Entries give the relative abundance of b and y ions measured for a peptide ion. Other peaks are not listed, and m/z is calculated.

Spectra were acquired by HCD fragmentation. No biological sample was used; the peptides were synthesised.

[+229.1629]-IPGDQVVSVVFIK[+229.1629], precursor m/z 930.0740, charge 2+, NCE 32
1516.8937|0.48 y12
1483.8722|0.03 b12
1419.8409|0.02 y11
1370.7881|0.05 b11
1247.7925|0.11 y9
1223.7197|0.08 b10
1124.6512|0.05 b9
1119.7339|0.05 y8
1025.5829|0.05 b8
1020.6655|0.15 y7
938.5508|0.07 b7
921.5970|0.29 y6
839.4824|0.08 b6
834.5651|0.07 y5
758.9504|0.18 y12²⁺
740.4140|0.07 b5
735.4966|0.23 y4
636.4282|0.26 y3
612.3555|0.25 b4
497.3285|0.01 b3
489.3598|0.13 y2
440.3070|0.02 b2
376.2757|0.28 y1
343.2543|1.00 b1

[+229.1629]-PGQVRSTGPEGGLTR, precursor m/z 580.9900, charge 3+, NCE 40
1352.7120|0.05 b12
974.4902|0.40 y10
887.4581|0.37 y9
786.4105|0.46 y8
783.9255|0.37 b14²⁺
733.4017|0.21 b13²⁺
729.3890|0.36 y7
707.8735|0.11 y14²⁺
679.3628|0.05 y13²⁺
676.8596|0.71 b12²⁺
648.3489|0.17 b11²⁺
632.3362|0.21 y6
619.8382|0.21 b10²⁺
615.3335|0.08 y12²⁺
611.3714|0.22 b4
565.7993|0.04 y11²⁺
555.3169|0.02 b9²⁺
512.3030|0.53 b3
506.7905|0.25 b8²⁺
503.2936|0.61 y5
478.2798|0.03 b7²⁺
446.2722|0.06 y4
444.2327|0.23 y9²⁺
427.7559|0.02 b6²⁺
389.2507|0.03 y3
384.2444|0.29 b2
365.1981|0.11 y7²⁺
276.1666|0.08 y2
175.1190|1.00 y1

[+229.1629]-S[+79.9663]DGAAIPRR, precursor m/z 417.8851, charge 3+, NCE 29
824.3752|0.03 b6
711.2912|0.30 b5
640.2541|0.18 b4
612.3940|0.02 y5
569.2170|0.09 b3
541.3569|0.03 y4
539.2682|0.04 b8²⁺
512.1955|0.20 b2
428.2728|0.57 y3
397.1686|0.04 b1
370.7299|1.00 y7²⁺
342.2192|0.04 y6²⁺
306.7007|0.07 y5²⁺
271.1821|0.08 y4²⁺
214.6400|0.24 y3²⁺
175.1190|0.23 y1

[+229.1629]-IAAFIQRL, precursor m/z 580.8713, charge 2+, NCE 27
873.5396|0.15 b6
818.4883|0.53 y7
747.4512|0.17 y6
745.4810|0.35 b5
676.4141|0.11 y5
632.3969|0.48 b4
529.3456|0.05 y4
515.3240|1.00 b7²⁺
485.3285|0.19 b3
416.2616|0.06 y3
414.2914|0.21 b2
343.2543|0.78 b1
288.2030|0.07 y2
132.1019|0.02 y1

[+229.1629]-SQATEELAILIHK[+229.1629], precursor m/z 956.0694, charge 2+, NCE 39
1398.8042|0.11 b11
1285.7201|0.23 b10
1172.6360|0.34 b9
1059.5520|0.64 b8
988.5148|0.33 b7
923.6240|0.09 y6
875.4308|0.43 b6
852.5869|0.08 y5
746.3882|0.23 b5
739.5027|0.22 y4
626.4187|0.22 y3
617.3456|0.15 b4
516.2979|0.17 b3
513.3347|0.77 y2
445.2608|0.20 b2
376.2757|1.00 y1
317.2022|0.16 b1

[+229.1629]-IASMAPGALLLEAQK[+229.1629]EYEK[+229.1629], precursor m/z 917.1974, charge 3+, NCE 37
1595.9028|0.03 y9
1482.8204|0.07 y8
1353.7778|0.10 y7
1282.7407|0.07 y6
1267.7645|0.03 b11
1204.1689|0.13 y18²⁺
1187.6582|0.07 b18²⁺
1168.6504|0.07 y17²⁺
1154.6821|0.20 y5
1125.1344|0.03 y16²⁺
1059.6141|0.13 y15²⁺
1041.5964|0.27 b9
1024.0956|0.50 y14²⁺
977.0840|0.07 b15²⁺
975.5692|0.03 y13²⁺
947.0585|0.03 y12²⁺
928.5123|0.30 b8
857.4752|0.10 b7
854.9979|0.10 y10²⁺
798.4559|0.13 y9²⁺
797.4243|0.20 y4
741.9139|0.13 y8²⁺
703.4010|1.00 b5
677.3926|0.37 y7²⁺
668.3817|0.23 y3
641.8740|0.17 y6²⁺
632.3639|0.63 b4
577.8447|0.20 y5²⁺
505.3183|0.17 y2
501.3234|0.50 b3
414.2914|0.43 b2
376.2757|0.67 y1
343.2543|0.73 b1

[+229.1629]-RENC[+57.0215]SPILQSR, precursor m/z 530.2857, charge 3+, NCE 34
1086.5564|0.02 b7
1074.5360|0.04 y9
960.4931|0.02 y8
876.4195|0.03 b5
800.4625|0.14 y7
713.4304|0.96 y6
707.8691|0.16 b10²⁺
664.3531|0.36 b9²⁺
629.3568|0.04 b3
616.3777|0.22 y5
600.3239|0.53 b8²⁺
543.7818|1.00 b7²⁺
503.2936|0.53 y4
487.2398|0.16 b6²⁺
438.7134|0.71 b5²⁺
400.7349|0.03 y7²⁺
395.1974|0.27 b4²⁺
390.2096|0.17 y3
357.2189|0.37 y6²⁺
315.1821|0.32 b3²⁺
262.1510|0.09 y2
258.1606|0.18 b2²⁺
252.1505|0.02 y4²⁺
193.6393|0.05 b1²⁺
175.1190|0.41 y1

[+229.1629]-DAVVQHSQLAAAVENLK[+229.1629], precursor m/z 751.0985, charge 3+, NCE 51
879.4886|0.01 b6
742.4297|0.44 b5
732.4453|0.02 y4
614.3711|0.57 b4
603.4027|0.03 y3
547.7932|0.03 b8²⁺
515.3027|1.00 b3
489.3598|0.05 y2
487.2976|0.25 y7²⁺
483.7639|0.09 b7²⁺
440.2479|0.06 b6²⁺
416.2343|0.64 b2
376.2757|0.16 y1
345.1971|0.29 b1

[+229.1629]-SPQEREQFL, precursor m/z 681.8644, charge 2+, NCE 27
1046.5265|0.66 y8
956.4999|0.06 b6
692.3726|0.31 y5
671.3562|0.37 b4
616.3171|0.88 b8²⁺
542.7828|0.35 b7²⁺
542.3136|0.11 b3
523.7669|0.07 y8²⁺
478.7536|0.29 b6²⁺
414.2323|0.21 b5²⁺
407.2289|0.05 y3
317.2022|1.00 b1
279.1703|0.21 y2

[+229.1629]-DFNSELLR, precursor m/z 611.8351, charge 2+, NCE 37
1048.5513|0.22 b7
935.4672|0.48 b6
878.4730|0.50 y7
822.3831|1.00 b5
731.4046|0.10 y6
693.3405|0.25 b4
617.3617|0.08 y5
606.3085|0.20 b3
492.2656|0.10 b2
401.2871|0.25 y3
345.1971|0.30 b1
288.2030|0.08 y2
175.1190|1.00 y1

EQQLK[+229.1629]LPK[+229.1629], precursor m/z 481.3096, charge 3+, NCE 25
592.9102|0.23 y6²⁺
586.4125|0.13 y3
528.8809|0.12 y5²⁺
485.3002|0.07 b6²⁺
473.3285|1.00 y2
472.3389|0.21 y4²⁺
428.7581|0.09 b5²⁺
386.1670|0.02 b3
376.2757|0.26 y1
258.1085|0.05 b2
237.1679|0.08 y2²⁺

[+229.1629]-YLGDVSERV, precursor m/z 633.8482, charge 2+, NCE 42
993.5090|0.08 b7
874.4629|0.10 y8
864.4664|0.10 b6
777.4344|0.14 b5
761.3788|0.08 y7
704.3574|0.02 y6
678.3660|1.00 b4
589.3304|0.53 y5
575.3087|0.07 b8²⁺
563.3391|0.11 b3
506.3176|0.17 b2
490.2620|0.60 y4
403.2299|0.05 y3
393.2336|0.58 b1
274.1874|0.31 y2
118.0863|0.04 y1

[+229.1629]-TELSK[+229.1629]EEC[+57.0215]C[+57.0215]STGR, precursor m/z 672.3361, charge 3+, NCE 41
1442.6565|0.12 y10
998.3666|0.41 y8
920.9447|0.55 b12²⁺
869.3240|0.55 y7
842.8952|0.33 y12²⁺
841.9102|0.14 b10²⁺
798.3941|0.17 b9²⁺
778.3740|0.35 y11²⁺
740.2814|0.60 y6
721.8319|0.32 y10²⁺
718.3788|0.33 b8²⁺
678.3159|0.07 y9²⁺
660.3766|0.24 b4
638.3635|0.72 b7²⁺
580.2508|0.29 y5
573.8422|0.64 b6²⁺
573.3445|0.51 b3
509.3209|0.44 b5²⁺
460.2605|1.00 b2
420.2201|0.29 y4
333.1881|0.20 y3
331.2179|0.50 b1
232.1404|0.26 y2
175.1190|0.88 y1

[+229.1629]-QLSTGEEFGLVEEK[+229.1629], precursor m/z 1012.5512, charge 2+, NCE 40
1666.8737|0.05 y13
1390.7416|0.04 b11
1365.7100|0.05 y10
1291.6731|0.14 b10
1178.5891|0.28 b9
1121.5676|0.12 b8
1050.6033|0.19 y7
974.4992|0.31 b7
846.5134|0.11 y5
845.4566|0.27 b6
733.4293|0.21 y4
716.4140|0.11 b5
659.3926|0.16 b4
634.3609|0.28 y3
558.3448|0.33 b3
505.3183|0.38 y2
471.3128|0.43 b2
376.2757|0.61 y1
358.2288|1.00 b1